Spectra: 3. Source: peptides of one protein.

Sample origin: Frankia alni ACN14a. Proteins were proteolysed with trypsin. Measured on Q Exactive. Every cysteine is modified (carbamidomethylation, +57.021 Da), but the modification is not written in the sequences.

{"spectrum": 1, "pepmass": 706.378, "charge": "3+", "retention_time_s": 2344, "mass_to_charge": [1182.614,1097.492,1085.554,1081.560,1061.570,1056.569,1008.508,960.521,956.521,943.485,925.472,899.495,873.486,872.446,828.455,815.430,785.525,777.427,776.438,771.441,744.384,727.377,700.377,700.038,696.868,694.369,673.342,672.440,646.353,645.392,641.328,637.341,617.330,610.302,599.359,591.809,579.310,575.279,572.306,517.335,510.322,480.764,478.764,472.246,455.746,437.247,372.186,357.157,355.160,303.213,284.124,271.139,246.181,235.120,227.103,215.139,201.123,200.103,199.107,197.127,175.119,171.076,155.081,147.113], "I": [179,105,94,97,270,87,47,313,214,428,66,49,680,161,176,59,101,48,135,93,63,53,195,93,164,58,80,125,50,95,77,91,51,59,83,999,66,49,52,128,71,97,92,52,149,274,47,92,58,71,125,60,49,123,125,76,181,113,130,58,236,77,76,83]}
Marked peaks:
- y1, 147.113
- internal-LT-H2O, 197.127
- b3, 200.103
- internal-VT, 201.123
- internal-LT, 215.139
- y2, 246.181
- b4, 271.139
- internal-PMQ, 357.157
- b5, 372.186
- y8(2+), 437.247
- b11(2+), 472.246
- y9(2+), 480.764
- y5, 517.335
- b13(2+), 579.310
- y6, 645.392
- precursor-H2O(3+), 700.377
- y7, 776.438
- b10, 872.446
- y8, 873.486
- b11-H2O, 925.472
- b11, 943.485
- y9, 960.521
- b12, 1056.569
- y10, 1061.570
Interpretation: GAAATKVTGDALTSPMQGTIVK, 0.99

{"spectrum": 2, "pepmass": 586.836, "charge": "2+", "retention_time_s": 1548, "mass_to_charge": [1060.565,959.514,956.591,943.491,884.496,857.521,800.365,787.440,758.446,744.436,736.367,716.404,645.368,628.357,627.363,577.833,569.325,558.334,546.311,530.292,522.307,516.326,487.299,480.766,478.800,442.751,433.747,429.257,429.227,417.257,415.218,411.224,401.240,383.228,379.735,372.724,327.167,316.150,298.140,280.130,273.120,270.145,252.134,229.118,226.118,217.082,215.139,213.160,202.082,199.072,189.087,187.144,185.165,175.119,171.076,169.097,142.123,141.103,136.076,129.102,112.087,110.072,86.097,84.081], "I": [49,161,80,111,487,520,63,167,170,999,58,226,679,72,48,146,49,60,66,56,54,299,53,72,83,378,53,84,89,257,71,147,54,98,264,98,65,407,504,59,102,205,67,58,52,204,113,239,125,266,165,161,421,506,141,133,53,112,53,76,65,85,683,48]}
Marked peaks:
- imm K-NH3, 84.081
- imm L/I, 86.097
- imm R-NH3, 112.087
- y1, 175.119
- internal-VI-CO, 185.165
- a2, 189.087
- b2-H2O, 199.072
- internal-VI, 213.160
- b2, 217.082
- internal-VE, 229.118
- b3-H2O, 298.140
- b3, 316.150
- y7(2+), 372.724
- b4-H2O, 411.224
- y4, 417.257
- y9(2+), 478.800
- y5, 516.326
- precursor-H2O(2+), 577.833
- y6-H2O, 627.363
- y6, 645.368
- y7, 744.436
- y8, 857.521
- y9, 956.591
Interpretation: ESVIVEVGGKR, 0.99
Looks chimeric with: STVPAGTAAGIAR/2 at m/z 586.33, with y5 487.299, y6 558.334, y8 716.404, y9 787.440, y10 884.496

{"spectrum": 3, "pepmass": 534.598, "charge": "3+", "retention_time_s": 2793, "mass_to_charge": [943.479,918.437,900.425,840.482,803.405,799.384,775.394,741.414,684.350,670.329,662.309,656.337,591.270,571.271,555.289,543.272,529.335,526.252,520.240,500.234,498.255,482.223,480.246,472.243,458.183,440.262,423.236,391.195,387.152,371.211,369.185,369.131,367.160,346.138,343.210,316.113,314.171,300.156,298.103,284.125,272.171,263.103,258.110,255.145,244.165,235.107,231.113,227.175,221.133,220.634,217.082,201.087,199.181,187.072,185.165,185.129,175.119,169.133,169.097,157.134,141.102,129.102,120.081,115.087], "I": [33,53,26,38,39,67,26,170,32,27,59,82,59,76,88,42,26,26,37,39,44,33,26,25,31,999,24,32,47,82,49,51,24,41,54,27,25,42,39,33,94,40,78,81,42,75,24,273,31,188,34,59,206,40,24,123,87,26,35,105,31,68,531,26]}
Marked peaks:
- imm F, 120.081
- internal-PA-CO, 141.102
- a2, 157.134
- internal-PA, 169.097
- y1, 175.119
- b2, 185.129
- internal-EG, 187.072
- internal-AE, 201.087
- internal-TD, 217.082
- y4(2+), 220.634
- y4(2+) M+1, 221.133
- internal-DF-CO, 235.107
- y2-NH3, 255.145
- internal-AEG, 258.110
- internal-DF, 263.103
- y2, 272.171
- internal-DPA, 284.125
- internal-EGE-H2O, 298.103
- internal-ALD, 300.156
- b3, 314.171
- internal-EGE, 316.113
- y3, 343.210
- internal-AEGE, 387.152
- y4-NH3, 423.236
- y4, 440.262
- a5, 472.243
- b5-H2O, 482.223
- b5, 500.234
- y10-NH3(2+), 543.272
- y5, 555.289
- b6, 571.271
- y6, 656.337
- b7, 684.350
- b8, 799.384
- y7, 803.405
- y8-H2O, 900.425
- y8, 918.437
Interpretation: IAEGEALDFTDPAPR, 0.99

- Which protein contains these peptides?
  biotin carboxylase (accC, Q0RRE8).

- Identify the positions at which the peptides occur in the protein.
  IAEGEALDFTDPAPR (314-328), ESVIVEVGGKR (469-479), GAAATKVTGDALTSPMQGTIVK (508-529).

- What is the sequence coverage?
  Sequence coverage is 8% (48 of 586 residues).